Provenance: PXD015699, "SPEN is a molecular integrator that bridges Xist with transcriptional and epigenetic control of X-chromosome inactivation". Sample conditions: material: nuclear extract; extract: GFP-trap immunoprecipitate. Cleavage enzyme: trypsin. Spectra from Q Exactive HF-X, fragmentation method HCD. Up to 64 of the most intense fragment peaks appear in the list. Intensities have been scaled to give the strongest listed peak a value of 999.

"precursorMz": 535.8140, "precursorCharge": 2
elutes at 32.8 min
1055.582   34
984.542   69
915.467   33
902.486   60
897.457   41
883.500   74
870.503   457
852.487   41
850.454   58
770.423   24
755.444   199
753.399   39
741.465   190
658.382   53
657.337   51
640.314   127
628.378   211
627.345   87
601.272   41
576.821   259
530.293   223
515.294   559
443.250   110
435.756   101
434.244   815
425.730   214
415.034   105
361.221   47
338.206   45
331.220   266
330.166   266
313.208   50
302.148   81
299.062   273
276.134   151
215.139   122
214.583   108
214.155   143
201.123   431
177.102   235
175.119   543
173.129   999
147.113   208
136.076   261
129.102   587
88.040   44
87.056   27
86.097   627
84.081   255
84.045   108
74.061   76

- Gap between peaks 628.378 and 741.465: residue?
  The two peaks differ by 113.087; this matches leucine or isoleucine (L/I), residue mass 113.084.

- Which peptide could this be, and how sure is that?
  {"TVELLPKDR": "99%"}

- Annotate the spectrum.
    173.129 a2
  86.097 imm. L/I
  515.294 y4
  175.119 y1
  870.503 y7
  201.123 b2
  330.166 b3
  84.081 imm. K-NH3
  628.378 y5
  741.465 y6
  443.250 b4
  84.045 imm. E-H2O
  435.756 y7 2+
  74.061 a1
  88.040 imm. D
  852.487 y7-H2O
Probably co-isolated: QLLTPATGAPKPQGTK/3 at m/z 536.64, with y1 147.113, y5 530.293, y7 755.444, y9 883.500, y10 984.542, y11 1055.582